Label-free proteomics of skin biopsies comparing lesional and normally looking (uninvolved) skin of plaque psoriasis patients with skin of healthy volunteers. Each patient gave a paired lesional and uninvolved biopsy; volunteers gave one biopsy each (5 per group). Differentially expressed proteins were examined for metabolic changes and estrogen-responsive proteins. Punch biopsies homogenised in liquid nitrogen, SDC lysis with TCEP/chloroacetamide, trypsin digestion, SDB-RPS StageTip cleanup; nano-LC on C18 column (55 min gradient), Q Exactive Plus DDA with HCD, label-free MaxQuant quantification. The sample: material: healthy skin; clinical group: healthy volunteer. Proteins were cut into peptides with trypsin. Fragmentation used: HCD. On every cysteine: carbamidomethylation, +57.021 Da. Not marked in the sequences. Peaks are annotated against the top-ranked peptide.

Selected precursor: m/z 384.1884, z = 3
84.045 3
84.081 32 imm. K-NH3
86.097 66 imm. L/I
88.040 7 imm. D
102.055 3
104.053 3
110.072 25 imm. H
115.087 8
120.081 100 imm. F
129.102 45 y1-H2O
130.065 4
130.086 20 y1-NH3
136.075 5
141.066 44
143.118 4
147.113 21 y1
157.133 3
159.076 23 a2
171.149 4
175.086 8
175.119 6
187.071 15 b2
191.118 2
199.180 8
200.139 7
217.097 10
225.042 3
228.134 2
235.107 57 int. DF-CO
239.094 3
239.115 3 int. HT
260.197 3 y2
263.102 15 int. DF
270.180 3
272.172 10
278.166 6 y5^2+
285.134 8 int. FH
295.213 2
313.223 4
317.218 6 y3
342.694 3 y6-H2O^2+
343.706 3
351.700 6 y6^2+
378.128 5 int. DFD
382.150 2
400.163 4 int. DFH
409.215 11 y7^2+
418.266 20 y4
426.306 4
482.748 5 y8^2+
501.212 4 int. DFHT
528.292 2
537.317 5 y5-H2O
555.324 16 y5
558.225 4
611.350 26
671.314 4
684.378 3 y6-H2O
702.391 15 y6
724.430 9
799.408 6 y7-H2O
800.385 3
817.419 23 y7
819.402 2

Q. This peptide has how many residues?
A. 10 residues long.

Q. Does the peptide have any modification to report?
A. Nope.

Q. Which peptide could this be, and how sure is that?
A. ADFDFHTGLK [99%]

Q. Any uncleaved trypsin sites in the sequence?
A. No missed sites.

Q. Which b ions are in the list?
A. b2.

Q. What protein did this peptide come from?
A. Isoform 3 of Dystonin (DST, Q03001-3), residues 2621 to 2630.